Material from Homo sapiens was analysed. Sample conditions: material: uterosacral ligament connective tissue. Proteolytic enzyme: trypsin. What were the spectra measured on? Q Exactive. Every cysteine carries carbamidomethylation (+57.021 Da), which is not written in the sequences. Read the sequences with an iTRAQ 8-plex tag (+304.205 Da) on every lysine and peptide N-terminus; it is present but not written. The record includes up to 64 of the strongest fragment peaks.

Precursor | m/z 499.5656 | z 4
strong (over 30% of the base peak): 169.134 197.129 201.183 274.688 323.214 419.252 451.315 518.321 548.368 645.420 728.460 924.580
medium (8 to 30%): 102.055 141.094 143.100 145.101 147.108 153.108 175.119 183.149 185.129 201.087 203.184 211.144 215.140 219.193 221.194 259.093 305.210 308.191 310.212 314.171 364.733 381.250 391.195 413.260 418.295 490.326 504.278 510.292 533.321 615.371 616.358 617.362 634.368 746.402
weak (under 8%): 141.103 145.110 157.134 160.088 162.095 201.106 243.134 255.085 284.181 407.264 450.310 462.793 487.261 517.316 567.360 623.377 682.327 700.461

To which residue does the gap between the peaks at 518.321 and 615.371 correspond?
Delta = 97.050; match: proline (P) (residue mass 97.053).

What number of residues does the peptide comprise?
The peptide is 13 residues long.

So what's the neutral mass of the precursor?
1994.233 Da, where the mass equals 4 times (m/z − 1.00728).

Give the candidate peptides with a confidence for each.
NVPLPVIAELPPK (99%)

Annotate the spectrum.
y1	451.315
y2	548.368
y2 2+	274.688
y3	645.420
y3 2+	323.214
b1	419.252
b2	518.321
b3	615.371
b4	728.460
b6	924.580
a2	490.326
a4	700.461
internal IA-CO	157.134
internal VP-CO	169.134
internal PL-CO	183.149
internal IA	185.129
internal VP	197.129
internal AE	201.087
internal PL	211.144
internal EL-CO	215.140
internal EL	243.134
internal VPL	310.212
internal IAE	314.171
internal PVIA	381.250
internal VPLP	407.264
internal PVIAE	510.292
internal PVIAEL	623.377
imm E	102.055
tag ion	305.210

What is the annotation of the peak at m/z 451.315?
The ion at m/z 451.315 is y1, corresponding to the last residue (K), charge 1+.

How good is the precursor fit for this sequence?
Since the calculated m/z is 499.5670, the error works out to -2.8 ppm.